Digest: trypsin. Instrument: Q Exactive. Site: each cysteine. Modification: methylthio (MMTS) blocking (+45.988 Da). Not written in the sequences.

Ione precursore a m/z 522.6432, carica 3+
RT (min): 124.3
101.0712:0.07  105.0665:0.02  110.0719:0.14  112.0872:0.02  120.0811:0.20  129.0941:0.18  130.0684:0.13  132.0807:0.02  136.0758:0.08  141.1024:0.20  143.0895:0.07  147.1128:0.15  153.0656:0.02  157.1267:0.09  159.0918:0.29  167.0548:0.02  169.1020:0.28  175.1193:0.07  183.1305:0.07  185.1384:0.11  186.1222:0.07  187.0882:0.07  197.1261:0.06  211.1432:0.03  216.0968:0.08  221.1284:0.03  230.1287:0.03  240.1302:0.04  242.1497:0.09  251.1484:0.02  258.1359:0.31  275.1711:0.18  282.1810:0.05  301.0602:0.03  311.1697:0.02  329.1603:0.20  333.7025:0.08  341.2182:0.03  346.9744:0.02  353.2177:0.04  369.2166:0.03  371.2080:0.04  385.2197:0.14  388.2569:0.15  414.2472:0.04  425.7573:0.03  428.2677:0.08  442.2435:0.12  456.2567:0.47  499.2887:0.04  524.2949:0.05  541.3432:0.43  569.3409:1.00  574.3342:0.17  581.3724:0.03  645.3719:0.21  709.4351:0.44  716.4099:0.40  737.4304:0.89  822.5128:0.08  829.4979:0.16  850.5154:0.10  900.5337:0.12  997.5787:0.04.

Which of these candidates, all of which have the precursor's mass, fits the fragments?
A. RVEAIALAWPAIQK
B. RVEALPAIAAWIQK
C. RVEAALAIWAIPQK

B

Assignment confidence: 99%
Peak annotations:
147.1128	y1
275.1711	y2
388.2569	y3
574.3342	y4
645.3719	y5
716.4099	y6
829.4979	y7
900.5337	y8
997.5787	y9
385.2197	b3
456.2567	b4
569.3409	b5
333.7025	b6²⁺
737.4304	b7
369.2166	b7²⁺
850.5154	b8
425.7573	b8²⁺
120.0811	b2-NH3²⁺
541.3432	a5
709.4351	a7
211.1432	internal-LP
242.1497	internal-IQ
282.1810	internal-ALP
329.1603	internal-AAW
353.2177	internal-ALPA
371.2080	internal-AWI
442.2435	internal-IAAW
101.0712	imm Q
112.0872	imm R-NH3
159.0918	imm W